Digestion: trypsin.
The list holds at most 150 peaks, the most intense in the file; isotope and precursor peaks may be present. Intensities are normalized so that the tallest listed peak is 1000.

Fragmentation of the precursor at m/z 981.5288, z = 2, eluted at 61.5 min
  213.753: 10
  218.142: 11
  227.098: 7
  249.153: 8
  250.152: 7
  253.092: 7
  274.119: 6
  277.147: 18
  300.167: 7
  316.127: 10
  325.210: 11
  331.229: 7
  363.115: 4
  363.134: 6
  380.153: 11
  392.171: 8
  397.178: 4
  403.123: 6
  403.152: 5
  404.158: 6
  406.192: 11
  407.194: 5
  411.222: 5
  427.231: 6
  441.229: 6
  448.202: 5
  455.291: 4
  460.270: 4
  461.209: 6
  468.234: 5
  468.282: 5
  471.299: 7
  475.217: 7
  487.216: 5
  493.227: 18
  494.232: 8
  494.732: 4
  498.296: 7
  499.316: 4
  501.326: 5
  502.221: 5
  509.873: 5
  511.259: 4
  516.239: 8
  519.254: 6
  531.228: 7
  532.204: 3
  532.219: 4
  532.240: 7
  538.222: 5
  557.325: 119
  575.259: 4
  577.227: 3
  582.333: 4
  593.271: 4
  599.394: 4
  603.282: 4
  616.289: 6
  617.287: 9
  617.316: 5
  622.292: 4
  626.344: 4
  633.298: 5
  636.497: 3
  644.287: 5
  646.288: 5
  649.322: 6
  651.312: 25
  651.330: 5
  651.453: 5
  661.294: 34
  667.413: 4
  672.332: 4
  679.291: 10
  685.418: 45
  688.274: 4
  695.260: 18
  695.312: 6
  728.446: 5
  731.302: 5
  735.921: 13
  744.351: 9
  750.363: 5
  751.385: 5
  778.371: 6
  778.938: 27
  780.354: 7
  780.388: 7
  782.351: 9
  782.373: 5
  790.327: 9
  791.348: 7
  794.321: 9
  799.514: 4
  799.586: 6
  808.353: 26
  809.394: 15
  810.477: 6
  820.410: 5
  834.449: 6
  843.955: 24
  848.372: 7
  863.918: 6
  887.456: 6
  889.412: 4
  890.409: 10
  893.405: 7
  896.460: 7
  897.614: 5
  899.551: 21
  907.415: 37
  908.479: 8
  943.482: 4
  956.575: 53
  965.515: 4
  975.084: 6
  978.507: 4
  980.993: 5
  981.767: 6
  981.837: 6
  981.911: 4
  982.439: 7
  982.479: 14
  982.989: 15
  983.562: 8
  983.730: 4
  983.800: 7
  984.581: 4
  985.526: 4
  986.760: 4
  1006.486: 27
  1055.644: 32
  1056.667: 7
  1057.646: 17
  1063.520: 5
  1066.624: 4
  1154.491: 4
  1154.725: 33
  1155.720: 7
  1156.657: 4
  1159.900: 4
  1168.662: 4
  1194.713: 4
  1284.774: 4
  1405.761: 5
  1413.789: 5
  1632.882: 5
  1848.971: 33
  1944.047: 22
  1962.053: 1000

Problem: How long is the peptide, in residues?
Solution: Number of residues: 17.

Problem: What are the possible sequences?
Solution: LYESWEVVGTLKPEIAK, probability 99%

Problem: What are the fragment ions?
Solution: 331.229: y3 | 406.192: b3 | 407.194: b3 M+1 | 411.222: int PEIA | 460.270: y4 | 468.282: int LKPE | 475.217: b4-H2O | 493.227: b4 | 494.232: b4 M+1 | 532.204: int ESWE | 557.325: y5 | 661.294: b5-H2O | 667.413: y6-H2O | 685.418: y6 | 778.938: y14²⁺ | 780.354: a6 | 790.327: b6-H2O | 808.353: b6 | 834.449: y15-H2O²⁺ | 889.412: b7-H2O | 899.551: y8 | 907.415: b7 | 908.479: b16²⁺ | 956.575: y9 | 1006.486: b8 | 1055.644: y10 | 1063.520: b9 | 1154.725: y11 | 1155.720: y11 M+1 | 1405.761: b12 | 1848.971: y16 | 1962.053: precursor

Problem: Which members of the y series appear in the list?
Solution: y3, y4, y5, y6, y8, y9, y10, y11, y14 and y16.